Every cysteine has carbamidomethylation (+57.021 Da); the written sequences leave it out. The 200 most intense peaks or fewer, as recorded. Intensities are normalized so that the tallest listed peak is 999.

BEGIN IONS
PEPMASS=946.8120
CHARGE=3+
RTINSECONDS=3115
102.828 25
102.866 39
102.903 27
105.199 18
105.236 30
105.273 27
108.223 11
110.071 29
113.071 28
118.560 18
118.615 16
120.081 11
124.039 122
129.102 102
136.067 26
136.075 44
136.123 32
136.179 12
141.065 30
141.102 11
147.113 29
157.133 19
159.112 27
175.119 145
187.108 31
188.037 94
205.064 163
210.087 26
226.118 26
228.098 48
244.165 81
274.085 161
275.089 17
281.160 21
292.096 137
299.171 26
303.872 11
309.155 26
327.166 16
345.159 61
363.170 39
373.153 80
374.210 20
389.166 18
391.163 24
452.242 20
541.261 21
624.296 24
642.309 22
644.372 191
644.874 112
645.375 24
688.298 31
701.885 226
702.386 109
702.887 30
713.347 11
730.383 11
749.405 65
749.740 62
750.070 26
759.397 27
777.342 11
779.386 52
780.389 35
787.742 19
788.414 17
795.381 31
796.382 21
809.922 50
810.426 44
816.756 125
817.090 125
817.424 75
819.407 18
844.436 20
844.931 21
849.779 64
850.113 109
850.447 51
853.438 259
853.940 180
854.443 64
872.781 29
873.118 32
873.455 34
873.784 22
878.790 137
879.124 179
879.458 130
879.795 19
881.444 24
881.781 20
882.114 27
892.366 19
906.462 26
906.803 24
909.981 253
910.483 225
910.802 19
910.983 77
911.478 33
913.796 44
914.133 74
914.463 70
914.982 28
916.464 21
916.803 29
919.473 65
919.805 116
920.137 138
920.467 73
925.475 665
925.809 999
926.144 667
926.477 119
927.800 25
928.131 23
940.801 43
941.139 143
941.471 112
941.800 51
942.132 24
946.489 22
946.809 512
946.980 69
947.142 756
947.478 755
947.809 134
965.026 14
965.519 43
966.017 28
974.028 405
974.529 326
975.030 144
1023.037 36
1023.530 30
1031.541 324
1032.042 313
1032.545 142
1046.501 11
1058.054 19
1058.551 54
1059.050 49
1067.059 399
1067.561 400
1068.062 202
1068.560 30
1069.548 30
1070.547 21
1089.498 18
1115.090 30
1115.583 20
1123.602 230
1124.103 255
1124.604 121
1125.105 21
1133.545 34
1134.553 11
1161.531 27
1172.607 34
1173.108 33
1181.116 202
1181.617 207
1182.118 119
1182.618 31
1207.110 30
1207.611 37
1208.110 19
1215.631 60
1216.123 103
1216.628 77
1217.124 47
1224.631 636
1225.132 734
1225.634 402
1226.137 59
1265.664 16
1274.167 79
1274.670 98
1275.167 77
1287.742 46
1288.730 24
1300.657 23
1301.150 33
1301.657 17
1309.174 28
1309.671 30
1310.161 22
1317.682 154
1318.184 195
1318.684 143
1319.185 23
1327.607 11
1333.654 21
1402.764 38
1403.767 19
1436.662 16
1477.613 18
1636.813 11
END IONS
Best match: GM[Oxidation]SVSDLADKLSTDDLNSLIAHAHRR (0.99)
Modified residues: oxidation on M2
Calculated monoisotopic mass: 2837.4090 Da
Precursor error: +1.8 ppm
Matched intensity: 84%
Bonds covered: 17 of 25
Marked peaks:
* 110.071 = H immonium
* 141.065 = b2-CH4SO+
* 159.112 = internal SV-CO
* 175.119 = y1+
* 187.108 = internal SV
* 205.064 = b2+
* 228.098 = b3-CH4SO+
* 274.085 = b3-H2O+
* 275.089 = b3-H2O+ M+1
* 292.096 = b3+
* 327.166 = b4-CH4SO+
* 363.170 = a4+
* 373.153 = b4-H2O+
* 374.210 = y6++
* 389.166 = internal SVSD
* 391.163 = b4+
* 642.309 = b7-CH4SO+
* 644.372 = y11++
* 644.874 = y11++ M+1
* 645.375 = y11++ M+2
* 688.298 = b7-H2O+
* 701.885 = y12++
* 702.386 = y12++ M+1
* 702.887 = y12++ M+2
* 713.347 = b8-CH4SO+
* 730.383 = y6-NH3+
* 759.397 = y13++
* 777.342 = b8+
* 809.922 = y14++
* 810.426 = y14++ M+1
* 844.436 = y15-H2O++
* 844.931 = y15-H2O++ M+1
* 849.779 = y23+++
* 850.113 = y23+++ M+1
* 850.447 = y23+++ M+2
* 853.438 = y15++
* 853.940 = y15++ M+1
* 854.443 = y15++ M+2
* 878.790 = y24+++
* 879.124 = y24+++ M+1
* 879.458 = y24+++ M+2
* 879.795 = y24+++ M+3
* 892.366 = b9+
* 909.981 = y16++
* 910.483 = y16++ M+1
* 910.983 = y16++ M+2
* 911.478 = y16++ M+3
* 925.475 = p-CH4SO+++
* 925.809 = p-CH4SO+++ M+1
* 926.144 = p-CH4SO+++ M+2
* 926.477 = p-CH4SO+++ M+3
* 927.800 = y25+++
* 928.131 = y25+++ M+1
* 940.801 = p-H2O+++
* 941.139 = p-NH3+++
* 941.471 = p-NH3+++ M+1
* 941.800 = p-NH3+++ M+2
* 942.132 = p-NH3+++ M+3
* 946.809 = p+++
* 947.142 = p+++ M+1
* 947.478 = p+++ M+2
* 947.809 = p+++ M+3
* 965.026 = y17-H2O++
* 965.519 = y17-NH3++
* 966.017 = y17-NH3++ M+1
* 974.028 = y17++
* 974.529 = y17++ M+1
* 975.030 = y17++ M+2
* 1023.037 = y18-NH3++
* 1023.530 = y18-NH3++ M+1
* 1031.541 = y18++
* 1032.042 = y18++ M+1
* 1032.545 = y18++ M+2
* 1046.501 = b20++
* 1058.054 = y19-H2O++
* 1058.551 = y19-NH3++
* 1059.050 = y19-NH3++ M+1
* 1067.059 = y19++
* 1067.561 = y19++ M+1
* 1068.062 = y19++ M+2
* 1068.560 = y19++ M+3
* 1069.548 = b11-CH4SO+
* 1070.547 = b11-CH4SO+ M+1
* 1115.090 = y20-NH3++
* 1115.583 = y20-NH3++ M+1
* 1123.602 = y20++
* 1124.103 = y20++ M+1
* 1124.604 = y20++ M+2
* 1125.105 = y20++ M+3
* 1133.545 = b11+
* 1134.553 = b11+ M+1
* 1172.607 = y21-NH3++
* 1173.108 = y21-NH3++ M+1
* 1181.116 = y21++
* 1181.617 = y21++ M+1
* 1182.118 = y21++ M+2
* 1182.618 = y21++ M+3
* 1215.631 = y22-H2O++
* 1216.123 = y22-NH3++
* 1216.628 = y22-NH3++ M+1
* 1217.124 = y22-NH3++ M+2
* 1224.631 = y22++
* 1225.132 = y22++ M+1
* 1225.634 = y22++ M+2
* 1226.137 = y22++ M+3
* 1274.167 = y23++
* 1274.670 = y23++ M+1
* 1275.167 = y23++ M+2
* 1287.742 = y11+
* 1309.174 = y24-NH3++
* 1309.671 = y24-NH3++ M+1
* 1317.682 = y24++
* 1318.184 = y24++ M+1
* 1318.684 = y24++ M+2
* 1319.185 = y24++ M+3
* 1402.764 = y12+
* 1403.767 = y12+ M+1
* 1436.662 = b14+

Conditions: The sample was taken from Homo sapiens. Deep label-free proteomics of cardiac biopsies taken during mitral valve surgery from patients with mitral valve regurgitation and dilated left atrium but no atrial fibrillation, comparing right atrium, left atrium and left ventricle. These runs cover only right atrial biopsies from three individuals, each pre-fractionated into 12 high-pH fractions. Digest: trypsin. These are HCD spectra acquired on Q Exactive.